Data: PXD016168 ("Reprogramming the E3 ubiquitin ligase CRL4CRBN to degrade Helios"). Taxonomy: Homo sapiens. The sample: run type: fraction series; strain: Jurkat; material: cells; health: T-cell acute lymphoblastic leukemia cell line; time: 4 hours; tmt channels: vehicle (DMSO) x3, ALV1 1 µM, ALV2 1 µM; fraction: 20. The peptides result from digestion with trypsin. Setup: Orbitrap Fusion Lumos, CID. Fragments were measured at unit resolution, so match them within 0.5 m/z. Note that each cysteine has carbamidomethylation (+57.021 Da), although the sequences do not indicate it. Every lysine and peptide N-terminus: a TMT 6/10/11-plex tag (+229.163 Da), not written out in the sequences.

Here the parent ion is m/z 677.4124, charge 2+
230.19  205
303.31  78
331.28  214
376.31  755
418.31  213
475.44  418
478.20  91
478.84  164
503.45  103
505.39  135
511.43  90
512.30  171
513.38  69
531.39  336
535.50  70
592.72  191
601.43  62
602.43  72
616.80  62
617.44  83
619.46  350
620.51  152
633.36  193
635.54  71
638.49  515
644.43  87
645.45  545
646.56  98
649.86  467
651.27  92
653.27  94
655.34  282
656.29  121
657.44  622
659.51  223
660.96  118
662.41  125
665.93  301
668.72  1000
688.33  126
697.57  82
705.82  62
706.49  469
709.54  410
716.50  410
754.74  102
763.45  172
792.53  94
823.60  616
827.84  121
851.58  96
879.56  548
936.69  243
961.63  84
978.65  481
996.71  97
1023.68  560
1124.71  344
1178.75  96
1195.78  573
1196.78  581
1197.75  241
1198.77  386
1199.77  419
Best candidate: TSLNAYVK (near certain)
Mods: only the fixed ones; Formula: C56[13C]8H106N12[15N]2O17; Theoretical neutral mass: 1352.8069 Da; Error: +2.4 ppm; Protein match: tRNA (guanosine(18)-2'-O)-methyltransferase TARBP1 (TARBP1, Q13395); Location: 600-607; Protein's organism: Homo sapiens; Observed mass: 1352.810 Da; Order not fixed by the main ion series: none
Marked peaks: 376.31 y1 | 475.44 y2 | 638.49 y3 | 709.54 y4 | 823.60 y5 | 936.69 y6 | 1023.68 y7 | 512.30 y7^2 | 331.28 b1 | 418.31 b2 | 531.39 b3 | 645.45 b4 | 716.50 b5 | 879.56 b6 | 978.65 b7 | 961.63 b7-NH3 | 303.31 a1 | 503.45 a3 | 617.44 a4 | 851.58 a6 | 668.72 p-H2O^2 | 646.56 b4 iso1